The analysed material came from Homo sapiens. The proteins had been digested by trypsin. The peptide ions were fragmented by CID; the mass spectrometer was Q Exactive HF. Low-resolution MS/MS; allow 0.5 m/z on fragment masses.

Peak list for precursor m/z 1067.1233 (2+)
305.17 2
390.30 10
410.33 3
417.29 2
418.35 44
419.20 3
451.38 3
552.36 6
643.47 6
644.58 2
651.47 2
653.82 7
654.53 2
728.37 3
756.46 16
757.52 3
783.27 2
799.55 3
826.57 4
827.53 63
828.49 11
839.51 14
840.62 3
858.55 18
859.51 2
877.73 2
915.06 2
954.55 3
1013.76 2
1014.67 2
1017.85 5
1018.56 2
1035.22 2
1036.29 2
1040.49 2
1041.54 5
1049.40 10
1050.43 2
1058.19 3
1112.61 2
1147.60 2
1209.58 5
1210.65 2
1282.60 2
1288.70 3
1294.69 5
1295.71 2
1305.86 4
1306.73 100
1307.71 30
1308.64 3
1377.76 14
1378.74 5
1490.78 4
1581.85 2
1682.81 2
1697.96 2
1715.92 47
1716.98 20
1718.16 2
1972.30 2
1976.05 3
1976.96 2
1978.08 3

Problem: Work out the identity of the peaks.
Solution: 1306.73 [y10]; 827.53 [b5]; 1715.92 [y14]; 418.35 [b1]; 1307.71 [y10 isotope]; 1716.98 [y14 isotope]; 858.55 [y14^2]; 756.46 [b4]; 1377.76 [y11]; 839.51 [y5]; 828.49 [b5 isotope]; 390.30 [a1]; 653.82 [y10^2]; 643.47 [b3]; 552.36 [y2]; 1294.69 [b10]; 1041.54 [y7]; 1378.74 [y11 isotope]; 1209.58 [y9]; 1490.78 [y12]; 419.20 [b1 isotope]; 728.37 [a4]; 840.62 [y5 isotope]; 799.55 [a5]; 954.55 [y6]; 1288.70 [y10-H2O]; 451.38 [y1]; 757.52 [b4 isotope]; 1058.19 [precursor-H2O^2]; 651.47 [y3]; 1581.85 [b13]; 1112.61 [y8]; 1682.81 [b14]; 1697.96 [y14-H2O]; 644.58 [b3 isotope]; 1295.71 [b10 isotope]; 1210.65 [y9 isotope]

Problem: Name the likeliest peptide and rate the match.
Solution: (+304.21)-IPQLAPPASDSTVTK(+304.21)
Estimated confidence: 99%
Competing matches: none in contention

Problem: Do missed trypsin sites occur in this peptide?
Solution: Missed sites: 0.

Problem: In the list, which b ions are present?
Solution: b1, b3, b4, b5, b10, b13 and b14.

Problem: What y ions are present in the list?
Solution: y1, y2, y3, y5, y6, y7, y8, y9, y10, y11, y12 and y14.

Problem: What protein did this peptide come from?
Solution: Serine/threonine-protein kinase N2 (PKN2, Q16513), residues 551 to 565.